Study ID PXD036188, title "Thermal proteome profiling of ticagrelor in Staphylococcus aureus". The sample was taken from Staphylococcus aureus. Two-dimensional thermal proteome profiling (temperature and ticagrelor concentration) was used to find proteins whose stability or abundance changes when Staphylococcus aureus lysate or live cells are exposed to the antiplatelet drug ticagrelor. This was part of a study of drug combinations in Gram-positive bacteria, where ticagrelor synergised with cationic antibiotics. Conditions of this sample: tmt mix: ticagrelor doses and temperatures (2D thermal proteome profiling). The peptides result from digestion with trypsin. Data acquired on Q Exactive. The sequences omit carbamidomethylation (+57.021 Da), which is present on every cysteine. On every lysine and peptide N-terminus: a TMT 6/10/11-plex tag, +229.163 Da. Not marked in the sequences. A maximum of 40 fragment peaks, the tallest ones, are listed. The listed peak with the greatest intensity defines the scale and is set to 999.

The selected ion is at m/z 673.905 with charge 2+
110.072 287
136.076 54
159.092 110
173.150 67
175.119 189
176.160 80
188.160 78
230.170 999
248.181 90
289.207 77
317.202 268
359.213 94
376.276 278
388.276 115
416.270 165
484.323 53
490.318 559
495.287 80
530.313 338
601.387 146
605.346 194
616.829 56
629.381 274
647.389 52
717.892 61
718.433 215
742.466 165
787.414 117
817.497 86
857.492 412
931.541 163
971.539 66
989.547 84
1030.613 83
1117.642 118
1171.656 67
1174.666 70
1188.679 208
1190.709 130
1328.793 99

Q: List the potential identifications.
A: SVNVLDNK [firm]

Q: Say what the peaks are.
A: 230.170 intact tag; 289.207 a1; 317.202 b1; 376.276 y1; 388.276 a2; 416.270 b2; 490.318 y2; 530.313 b3; 601.387 a4; 605.346 y3; 629.381 b4; 718.433 y4; 742.466 b5; 817.497 y5; 857.492 b6; 931.541 y6; 971.539 b7; 1030.613 y7